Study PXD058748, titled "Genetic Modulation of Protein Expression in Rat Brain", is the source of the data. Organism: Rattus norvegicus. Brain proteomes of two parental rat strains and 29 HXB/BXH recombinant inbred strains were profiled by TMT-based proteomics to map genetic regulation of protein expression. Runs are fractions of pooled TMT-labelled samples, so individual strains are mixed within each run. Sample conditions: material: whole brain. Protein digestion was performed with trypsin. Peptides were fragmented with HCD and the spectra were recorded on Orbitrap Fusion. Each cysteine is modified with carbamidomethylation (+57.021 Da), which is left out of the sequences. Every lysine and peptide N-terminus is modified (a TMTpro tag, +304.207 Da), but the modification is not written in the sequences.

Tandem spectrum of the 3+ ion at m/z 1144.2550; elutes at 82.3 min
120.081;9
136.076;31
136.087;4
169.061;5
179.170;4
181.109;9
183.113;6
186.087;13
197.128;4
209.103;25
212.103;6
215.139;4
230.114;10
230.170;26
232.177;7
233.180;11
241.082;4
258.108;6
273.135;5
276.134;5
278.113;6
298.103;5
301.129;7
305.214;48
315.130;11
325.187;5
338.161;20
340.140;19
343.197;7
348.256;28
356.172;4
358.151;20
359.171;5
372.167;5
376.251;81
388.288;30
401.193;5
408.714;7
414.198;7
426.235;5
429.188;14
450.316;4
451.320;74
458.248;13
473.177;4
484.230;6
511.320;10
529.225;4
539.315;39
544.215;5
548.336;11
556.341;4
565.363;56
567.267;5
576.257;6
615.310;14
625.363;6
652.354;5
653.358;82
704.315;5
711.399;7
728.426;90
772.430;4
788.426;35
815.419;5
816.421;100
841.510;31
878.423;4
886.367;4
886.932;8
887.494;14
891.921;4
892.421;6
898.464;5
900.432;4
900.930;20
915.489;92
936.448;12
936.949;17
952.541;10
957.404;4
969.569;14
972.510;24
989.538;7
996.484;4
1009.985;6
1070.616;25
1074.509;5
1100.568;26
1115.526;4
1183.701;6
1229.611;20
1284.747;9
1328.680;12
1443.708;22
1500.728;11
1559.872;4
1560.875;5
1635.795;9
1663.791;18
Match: AYNYVGQEVDGYHAFQTLTQIYNK
Confidence: 0.99
Theoretical neutral mass: 3429.7491 Da
Precursor error: -1.7 ppm
Share of listed intensity explained: 83%
Bonds covered: 23 of 23
Observed mass: 3429.743 Da
Order not shown by the fragments: none
Annotated peaks:
120.081  imm(F)
136.076  imm(Y)
181.109  HA-28 internal
186.087  GQ internal
197.128  TL-18 internal
209.103  HA internal
212.103  QT-18 internal
215.139  TL internal
230.114  QT internal
258.108  QE internal
273.135  YH-28 internal
276.134  FQ internal
278.113  YN internal
301.129  YH internal
305.214  intact tag
315.130  GQE internal
325.187  QTL-18 internal
343.197  QTL internal
348.256  a1
356.172  HAF internal
358.151  GYH internal
372.167  YHA internal
376.251  b1
414.198  VGQE internal
429.188  GYHA internal
451.320  y1
473.177  DGYH internal
484.230  HAFQ internal
511.320  a2
539.315  b2
548.336  y2-17
565.363  y2
625.363  a3
653.358  b3
711.399  y3-17
728.426  y3
788.426  a4
816.421  b4
841.510  y4
887.494  a5
891.921  b13-18(2+)
892.421  b13-17(2+)
898.464  b5-17
900.930  b13(2+)
915.489  b5
936.448  b14(2+)
936.949  b14(2+) 13C
952.541  y5-17
969.569  y5
972.510  b6
1009.985  b15(2+)
1070.616  y6
1100.568  b7
1115.526  b17-18(2+)
1183.701  y7
1229.611  b8
1284.747  y8
1328.680  b9
1443.708  b10
1500.728  b11
1559.872  y10
1560.875  y10 13C
1635.795  a12
1663.791  b12